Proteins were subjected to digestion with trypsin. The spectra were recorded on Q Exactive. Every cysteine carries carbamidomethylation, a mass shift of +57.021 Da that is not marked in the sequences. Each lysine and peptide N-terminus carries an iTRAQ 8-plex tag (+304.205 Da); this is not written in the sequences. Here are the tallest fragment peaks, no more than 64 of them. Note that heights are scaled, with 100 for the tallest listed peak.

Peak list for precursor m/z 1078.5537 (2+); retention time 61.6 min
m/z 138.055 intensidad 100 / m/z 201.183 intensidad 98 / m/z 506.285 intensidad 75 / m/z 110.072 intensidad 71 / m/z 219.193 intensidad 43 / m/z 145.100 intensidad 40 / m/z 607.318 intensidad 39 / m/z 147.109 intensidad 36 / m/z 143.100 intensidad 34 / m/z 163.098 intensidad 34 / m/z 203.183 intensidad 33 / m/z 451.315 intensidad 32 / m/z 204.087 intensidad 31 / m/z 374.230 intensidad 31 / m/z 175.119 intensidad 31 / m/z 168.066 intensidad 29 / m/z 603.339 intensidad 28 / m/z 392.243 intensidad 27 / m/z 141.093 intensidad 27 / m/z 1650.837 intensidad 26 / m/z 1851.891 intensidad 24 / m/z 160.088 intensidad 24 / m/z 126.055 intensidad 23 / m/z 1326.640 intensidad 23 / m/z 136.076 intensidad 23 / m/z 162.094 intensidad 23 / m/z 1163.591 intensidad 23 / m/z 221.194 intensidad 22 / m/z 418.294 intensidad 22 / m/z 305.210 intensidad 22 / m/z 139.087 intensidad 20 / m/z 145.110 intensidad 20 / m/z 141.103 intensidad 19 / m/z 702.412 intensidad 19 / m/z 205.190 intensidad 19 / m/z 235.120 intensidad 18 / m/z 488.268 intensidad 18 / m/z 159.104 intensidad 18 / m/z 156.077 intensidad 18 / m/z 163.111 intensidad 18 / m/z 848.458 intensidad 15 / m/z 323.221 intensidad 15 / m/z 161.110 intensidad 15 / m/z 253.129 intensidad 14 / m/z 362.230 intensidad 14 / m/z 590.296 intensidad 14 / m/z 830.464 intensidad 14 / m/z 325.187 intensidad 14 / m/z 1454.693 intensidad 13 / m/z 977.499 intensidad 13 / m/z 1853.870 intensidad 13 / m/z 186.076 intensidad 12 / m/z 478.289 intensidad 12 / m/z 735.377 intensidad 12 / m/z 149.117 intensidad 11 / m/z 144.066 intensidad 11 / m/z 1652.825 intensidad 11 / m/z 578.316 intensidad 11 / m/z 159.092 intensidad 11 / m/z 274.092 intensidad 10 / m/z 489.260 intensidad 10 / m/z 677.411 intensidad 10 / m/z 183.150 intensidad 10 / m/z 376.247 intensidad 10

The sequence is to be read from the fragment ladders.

Precursor m/z 1078.5537, charge 2+, neutral mass 2155.093 Da.

y ions in order from the C-terminus, measured from water plus a proton (19.018):
y1 175.119: +156.101 = R
y 607.318: +432.199 = unidentified residues
y 735.377: +128.059 = Q
y 848.458: +113.081 = L/I
y 977.499: +129.041 = E
y 1163.591: +186.092 = W
y 1326.640: +163.049 = Y
y 1454.693: +128.053 = Q
From the end of the y ladder to the whole peptide (MH+): 701.41 = unidentified residues

b series read N-terminus first; origin at a proton (1.007):
b1 392.243: +391.236 = S with the terminal +304.21
b2 506.285: +114.042 = N
b3 603.339: +97.054 = P
b4 702.412: +99.073 = V
b5 830.464: +128.052 = Q

Putting the steps together: SNPVQYWELQ[432.199]R. This is not a full sequence. L stands for leucine or isoleucine, which have the same mass.

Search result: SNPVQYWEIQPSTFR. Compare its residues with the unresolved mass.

Gap 432.199 -> PSTF (432.201)
Calculated mass 2155.101 Da; observed 2155.093 Da.

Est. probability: 0.99
Fragment ions: 175.119 [y1]; 607.318 [y5]; 735.377 [y6]; 848.458 [y7]; 977.499 [y8]; 489.260 [y8(2+)]; 1163.591 [y9]; 1326.640 [y10]; 1454.693 [y11]; 1650.837 [y13]; 392.243 [b1]; 506.285 [b2]; 603.339 [b3]; 702.412 [b4]; 830.464 [b5]; 590.296 [y5-17]; 488.268 [b2-18]; 478.289 [a2]; 325.187 [int PVQ]; 136.076 [imm. Y]; 159.092 [imm. W]; 305.210 [cleaved tag]